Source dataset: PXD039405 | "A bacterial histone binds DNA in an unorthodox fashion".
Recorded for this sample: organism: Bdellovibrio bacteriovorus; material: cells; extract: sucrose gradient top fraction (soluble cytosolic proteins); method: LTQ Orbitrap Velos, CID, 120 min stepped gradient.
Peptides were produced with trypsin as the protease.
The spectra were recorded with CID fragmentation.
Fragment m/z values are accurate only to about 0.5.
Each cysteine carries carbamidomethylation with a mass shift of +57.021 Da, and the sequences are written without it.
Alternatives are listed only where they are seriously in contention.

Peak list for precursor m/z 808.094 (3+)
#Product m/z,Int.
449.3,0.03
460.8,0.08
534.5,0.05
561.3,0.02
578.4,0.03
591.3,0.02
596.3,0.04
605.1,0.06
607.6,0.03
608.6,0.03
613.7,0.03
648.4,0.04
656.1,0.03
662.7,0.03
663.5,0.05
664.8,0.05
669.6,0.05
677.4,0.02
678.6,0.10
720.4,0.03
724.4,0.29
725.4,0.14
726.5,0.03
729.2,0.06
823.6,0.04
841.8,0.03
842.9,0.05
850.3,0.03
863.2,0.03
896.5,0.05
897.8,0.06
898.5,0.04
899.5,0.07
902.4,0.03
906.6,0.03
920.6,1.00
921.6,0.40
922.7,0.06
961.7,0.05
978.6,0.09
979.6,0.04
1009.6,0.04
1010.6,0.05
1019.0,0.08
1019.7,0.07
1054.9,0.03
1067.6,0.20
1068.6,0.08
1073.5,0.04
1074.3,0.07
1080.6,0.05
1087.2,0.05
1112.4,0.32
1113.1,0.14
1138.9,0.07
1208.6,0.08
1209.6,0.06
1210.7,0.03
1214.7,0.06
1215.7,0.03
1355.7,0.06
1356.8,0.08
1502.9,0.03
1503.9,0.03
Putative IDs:
1) AKWDFFTLAQFFPVPTHLEK | 0.99
Elemental formula: C120H168N26O28 | Matched intensity: 63% | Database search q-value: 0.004 | Protein match: ABC transporter substrate-binding protein (B9G79_08215, A0A1Z3N7X4) | Protein positions: 164-183
Matched peaks: 724.4 = y6; 823.6 = y7; 920.6 = y8; 460.8 = y8²⁺; 1067.6 = y9; 1214.7 = y10; 961.7 = y16²⁺; 1112.4 = y18²⁺; 648.4 = b5; 896.5 = b7; 1009.6 = b8; 1080.6 = b9; 1208.6 = b10; 1355.7 = b11; 678.6 = b11²⁺; 1502.9 = b12; 725.4 = y6 iso1; 921.6 = y8 iso1; 1068.6 = y9 iso1; 1209.6 = b10 iso1; 1215.7 = y10 iso1; 1503.9 = b12 iso1